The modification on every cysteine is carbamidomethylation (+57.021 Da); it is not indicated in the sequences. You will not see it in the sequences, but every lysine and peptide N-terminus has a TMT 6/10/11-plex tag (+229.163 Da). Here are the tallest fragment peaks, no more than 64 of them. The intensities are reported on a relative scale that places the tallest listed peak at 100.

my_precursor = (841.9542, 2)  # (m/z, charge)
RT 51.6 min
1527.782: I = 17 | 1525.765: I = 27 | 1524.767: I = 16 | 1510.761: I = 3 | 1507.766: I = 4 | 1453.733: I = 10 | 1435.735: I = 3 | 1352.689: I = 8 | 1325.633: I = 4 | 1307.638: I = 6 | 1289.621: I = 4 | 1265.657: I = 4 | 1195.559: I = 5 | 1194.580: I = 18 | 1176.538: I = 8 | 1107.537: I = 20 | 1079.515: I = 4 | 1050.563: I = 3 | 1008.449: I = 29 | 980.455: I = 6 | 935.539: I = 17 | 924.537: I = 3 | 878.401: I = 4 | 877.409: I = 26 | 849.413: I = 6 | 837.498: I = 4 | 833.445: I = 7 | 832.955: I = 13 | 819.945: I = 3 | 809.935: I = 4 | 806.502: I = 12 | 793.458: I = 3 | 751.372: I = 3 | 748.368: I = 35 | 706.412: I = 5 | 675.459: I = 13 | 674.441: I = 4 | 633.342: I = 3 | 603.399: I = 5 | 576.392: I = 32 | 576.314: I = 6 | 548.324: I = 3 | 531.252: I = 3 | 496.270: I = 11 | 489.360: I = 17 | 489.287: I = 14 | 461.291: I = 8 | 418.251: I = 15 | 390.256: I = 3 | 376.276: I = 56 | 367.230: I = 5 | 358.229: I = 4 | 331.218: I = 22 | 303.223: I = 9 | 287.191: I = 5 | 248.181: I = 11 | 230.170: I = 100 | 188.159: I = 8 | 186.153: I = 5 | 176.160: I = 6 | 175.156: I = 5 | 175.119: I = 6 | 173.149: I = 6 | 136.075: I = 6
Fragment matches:
376.28  y1
489.36  y2
576.39  y3
675.46  y4
806.50  y5
935.54  y6
1050.56  y7
1265.66  y10
1352.69  y11
331.22  b1
418.25  b2
489.29  b3
576.31  b4
633.34  b5
748.37  b6
877.41  b7
1008.45  b8
1307.64  b11
1176.54  b10-H2O
1289.62  b11-H2O
303.22  a1
390.26  a2
461.29  a3
548.32  a4
849.41  a7
980.46  a8
832.96  p-H2O++
833.45  p-NH3++
230.17  cleaved tag
Rank 1: TSASGDEMVSLK
Probability: 0.99
Modified residues: only the fixed ones
Formula: C65[13C]8H125N15[15N]2O25S
Intensity explained: 66%
Bonds covered: 11 of 11
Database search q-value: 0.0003
Precursor neutral mass: 1681.894 Da

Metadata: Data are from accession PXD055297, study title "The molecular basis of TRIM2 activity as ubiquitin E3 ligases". Species in the dataset: Homo sapiens and Mus musculus. Sample details: method: TMT isobaric labelling, high pH reversed-phase fractionation, nanoLC-MS/MS DDA; fraction: fraction 10. The protease used was trypsin. Method used for fragmentation: HCD.